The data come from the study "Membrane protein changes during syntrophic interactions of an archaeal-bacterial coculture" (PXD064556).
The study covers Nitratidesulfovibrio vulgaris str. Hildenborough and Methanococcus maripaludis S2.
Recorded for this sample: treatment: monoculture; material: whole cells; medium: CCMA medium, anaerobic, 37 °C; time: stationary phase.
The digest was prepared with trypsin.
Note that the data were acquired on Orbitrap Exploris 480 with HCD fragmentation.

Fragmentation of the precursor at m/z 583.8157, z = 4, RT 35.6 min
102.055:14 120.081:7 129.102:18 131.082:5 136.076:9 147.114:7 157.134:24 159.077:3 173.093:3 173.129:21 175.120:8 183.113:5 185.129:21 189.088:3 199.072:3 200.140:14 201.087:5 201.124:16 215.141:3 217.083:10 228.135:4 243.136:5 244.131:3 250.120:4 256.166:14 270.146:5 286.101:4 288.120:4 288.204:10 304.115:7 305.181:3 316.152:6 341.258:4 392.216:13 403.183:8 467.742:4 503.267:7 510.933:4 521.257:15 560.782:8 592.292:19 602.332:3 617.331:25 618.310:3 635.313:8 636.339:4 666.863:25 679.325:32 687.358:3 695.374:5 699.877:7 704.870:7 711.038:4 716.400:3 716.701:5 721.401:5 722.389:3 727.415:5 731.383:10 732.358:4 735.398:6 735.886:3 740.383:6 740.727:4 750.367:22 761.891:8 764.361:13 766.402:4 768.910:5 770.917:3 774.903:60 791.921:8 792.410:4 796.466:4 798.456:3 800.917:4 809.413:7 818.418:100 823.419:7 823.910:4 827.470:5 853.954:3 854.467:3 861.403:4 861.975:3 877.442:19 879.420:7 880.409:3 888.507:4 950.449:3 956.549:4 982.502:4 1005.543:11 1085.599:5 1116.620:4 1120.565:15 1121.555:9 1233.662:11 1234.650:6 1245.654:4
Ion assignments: E immonium = 102.06, y1-H2O = 129.10, y1 = 147.11, a2 = 157.13, b2 = 185.13, y2-H2O = 200.14, y2-NH3 = 201.12, b3 = 256.17, int. SEA = 288.12, int. ESS = 304.12, y3 = 305.18, y4 = 392.22, y5 = 521.26, y6 = 592.29, y7 = 679.33, y21^3+ = 716.70, b14^2+ = 727.42, y8-H2O = 732.36, y22^3+ = 740.38, y8 = 750.37, b16^2+ = 827.47, y9-H2O = 861.40, b17-H2O^2+ = 861.98, y9 = 879.42, y10 = 950.45, y19^2+ = 982.50, b20-H2O^2+ = 1005.54
ID: LAAIEEGKKIISEAEASAESSAK 0.99
Formula: C99H170N26O38
Precursor mass error: +7.2 ppm
Share of listed intensity explained: 33%
Protein: A1A0 ATPase, subunit H (atpH, Q6LYF3)
Protein positions: 33-55
Species: Methanococcus maripaludis
Observed mass: 2331.234 Da
Residues the ladder does not order: E5-E13, S21-A22